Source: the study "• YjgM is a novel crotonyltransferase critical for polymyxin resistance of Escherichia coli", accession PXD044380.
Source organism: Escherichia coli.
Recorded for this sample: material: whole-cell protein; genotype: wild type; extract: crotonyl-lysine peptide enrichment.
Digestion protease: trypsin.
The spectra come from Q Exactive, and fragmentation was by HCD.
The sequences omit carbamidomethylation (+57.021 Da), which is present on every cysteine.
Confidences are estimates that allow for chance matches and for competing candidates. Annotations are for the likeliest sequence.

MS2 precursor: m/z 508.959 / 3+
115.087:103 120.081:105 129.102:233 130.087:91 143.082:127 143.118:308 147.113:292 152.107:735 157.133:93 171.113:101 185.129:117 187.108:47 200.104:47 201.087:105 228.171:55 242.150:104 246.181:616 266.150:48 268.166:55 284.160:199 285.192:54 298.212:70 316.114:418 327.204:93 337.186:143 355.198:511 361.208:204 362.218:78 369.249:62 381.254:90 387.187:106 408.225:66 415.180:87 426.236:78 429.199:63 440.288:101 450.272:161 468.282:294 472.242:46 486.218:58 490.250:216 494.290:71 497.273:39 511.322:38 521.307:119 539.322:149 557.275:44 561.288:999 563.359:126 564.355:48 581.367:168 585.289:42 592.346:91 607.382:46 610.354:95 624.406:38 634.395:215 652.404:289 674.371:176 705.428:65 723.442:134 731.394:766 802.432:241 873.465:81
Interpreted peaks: 115.087 (int(AA-28)) | 129.102 (y1-18) | 130.087 (y1-17) | 143.082 (int(AA)) | 143.118 (int(GI-28)) | 147.113 (y1) | 157.133 (int(AI-28)) | 171.113 (int(GI)) | 185.129 (int(AI)) | 200.104 (int(AAG)) | 201.087 (int(AE)) | 228.171 (y2-18) | 242.150 (int(AGI)) | 246.181 (y2) | 266.150 (b2-18) | 268.166 (int(K(cr)A)) | 284.160 (b2) | 298.212 (int(AIL)) | 316.114 (int(AED)) | 327.204 (a3) | 337.186 (b3-18) | 355.198 (b3) | 361.208 (y3) | 369.249 (int(AILA)) | 415.180 (int(AEDV)) | 429.199 (int(IAED)) | 440.288 (a4) | 450.272 (b4-18) | 468.282 (b4) | 472.242 (y4-18) | 490.250 (y4) | 561.288 (y5) | 563.359 (b5-18) | 581.367 (b5) | 624.406 (a6) | 634.395 (b6-18) | 652.404 (b6) | 674.371 (y6) | 705.428 (b7-18) | 723.442 (b7) | 731.394 (y7) | 802.432 (y8) | 873.465 (y9)
Peptide candidates:
1. SK(cr)AILAAAGIAEDVK - 99%
Formula: C68H117N17O22
Explained intensity: 79%
Precursor neutral mass: 1523.855 Da
Residues whose order the peaks leave open: S1-K2